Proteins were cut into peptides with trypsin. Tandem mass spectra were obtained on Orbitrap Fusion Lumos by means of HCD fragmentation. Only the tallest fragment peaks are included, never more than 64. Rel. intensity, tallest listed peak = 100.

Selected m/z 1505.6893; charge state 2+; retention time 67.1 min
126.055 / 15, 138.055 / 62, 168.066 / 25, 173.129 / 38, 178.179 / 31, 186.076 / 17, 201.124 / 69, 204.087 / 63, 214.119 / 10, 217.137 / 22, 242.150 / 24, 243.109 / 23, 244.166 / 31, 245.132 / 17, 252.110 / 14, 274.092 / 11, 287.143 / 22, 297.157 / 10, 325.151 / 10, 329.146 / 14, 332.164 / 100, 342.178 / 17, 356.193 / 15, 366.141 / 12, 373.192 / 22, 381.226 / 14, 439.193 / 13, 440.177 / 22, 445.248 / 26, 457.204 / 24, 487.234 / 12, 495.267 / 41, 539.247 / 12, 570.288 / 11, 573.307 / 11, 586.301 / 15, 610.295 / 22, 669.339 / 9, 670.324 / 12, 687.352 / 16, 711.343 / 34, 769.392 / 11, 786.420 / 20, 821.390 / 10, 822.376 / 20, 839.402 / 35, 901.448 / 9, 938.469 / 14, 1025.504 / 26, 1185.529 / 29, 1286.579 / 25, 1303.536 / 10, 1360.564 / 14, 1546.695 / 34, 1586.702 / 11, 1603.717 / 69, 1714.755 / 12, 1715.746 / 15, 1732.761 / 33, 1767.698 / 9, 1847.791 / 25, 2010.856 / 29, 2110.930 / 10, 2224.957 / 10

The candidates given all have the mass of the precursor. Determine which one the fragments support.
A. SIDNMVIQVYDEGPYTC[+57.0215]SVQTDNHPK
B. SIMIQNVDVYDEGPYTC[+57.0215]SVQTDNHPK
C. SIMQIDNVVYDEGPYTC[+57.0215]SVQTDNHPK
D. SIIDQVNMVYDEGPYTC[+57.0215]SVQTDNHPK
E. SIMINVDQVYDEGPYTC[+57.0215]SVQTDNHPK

B, i.e. SIMIQNVDVYDEGPYTC[+57.0215]SVQTDNHPK. Count of matched b and y ions: 17 for A, 23 for B, 19 for C, 17 for D and 19 for E.

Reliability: very high, 99%
Labelled peaks: [(173.13, "a2"), (201.12, "b2"), (214.12, "NV internal"), (217.14, "IM-CO internal"), (242.15, "IQ internal"), (243.11, "QN internal"), (244.17, "y2"), (245.13, "IM internal"), (252.11, "NH internal"), (329.15, "NVD internal"), (332.16, "b3"), (342.18, "QNV internal"), (356.19, "IQN internal"), (373.19, "MIQ internal"), (381.23, "y3"), (445.25, "b4"), (457.20, "QNVD internal"), (487.23, "MIQN internal"), (495.27, "y4"), (573.31, "b5"), (610.30, "y5"), (669.34, "b6-H2O"), (670.32, "b6-NH3"), (687.35, "b6"), (711.34, "y6"), (769.39, "b7-NH3"), (786.42, "b7"), (821.39, "y7-H2O"), (822.38, "y7-NH3"), (839.40, "y7"), (901.45, "b8"), (938.47, "y8"), (1025.50, "y9"), (1185.53, "y10"), (1286.58, "y11"), (1546.70, "y13"), (1586.70, "y14-NH3"), (1603.72, "y14"), (1714.76, "y15-H2O"), (1715.75, "y15-NH3"), (1732.76, "y15"), (1847.79, "y16"), (2010.86, "y17"), (2224.96, "y19")]